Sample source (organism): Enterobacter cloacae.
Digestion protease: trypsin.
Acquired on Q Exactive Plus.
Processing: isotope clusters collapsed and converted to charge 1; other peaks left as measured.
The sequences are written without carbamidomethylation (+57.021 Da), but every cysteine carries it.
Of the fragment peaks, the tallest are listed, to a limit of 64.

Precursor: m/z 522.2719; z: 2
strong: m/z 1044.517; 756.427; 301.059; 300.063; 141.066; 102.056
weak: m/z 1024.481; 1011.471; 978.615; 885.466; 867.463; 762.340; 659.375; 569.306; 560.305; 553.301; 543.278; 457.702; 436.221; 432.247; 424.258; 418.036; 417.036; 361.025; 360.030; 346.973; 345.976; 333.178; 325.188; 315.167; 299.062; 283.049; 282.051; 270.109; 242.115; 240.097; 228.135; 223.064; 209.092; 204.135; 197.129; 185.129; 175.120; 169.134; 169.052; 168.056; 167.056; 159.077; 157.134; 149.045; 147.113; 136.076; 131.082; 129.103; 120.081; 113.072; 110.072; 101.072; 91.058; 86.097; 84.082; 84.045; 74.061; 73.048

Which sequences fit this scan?
* GTEPVQVEGK (confident, 99%)

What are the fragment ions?
74.061 imm T
84.045 imm E-H2O
84.082 imm K-NH3
101.072 imm Q
102.056 imm E
129.103 y1-H2O
131.082 a2
141.066 b2-H2O
147.113 y1
159.077 b2
204.135 y2
270.109 b3-H2O
315.167 y3-H2O
325.188 int. PVQ
333.178 y3
424.258 int. PVQV
432.247 y4
543.278 y5-NH3
553.301 int. PVQVE
560.305 y5
659.375 y6
756.427 y7
867.463 y8-H2O
885.466 y8

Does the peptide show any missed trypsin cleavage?
No, none.

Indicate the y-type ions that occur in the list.
y1, y2, y3, y4, y5, y6, y7 and y8.

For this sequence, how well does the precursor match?
The m/z calculates to 522.2720, so the error is -0.2 ppm.

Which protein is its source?
Sulfite reductase [NADPH] flavoprotein alpha-component (cysJ, A0A7H8UDH1), residues 300 to 309.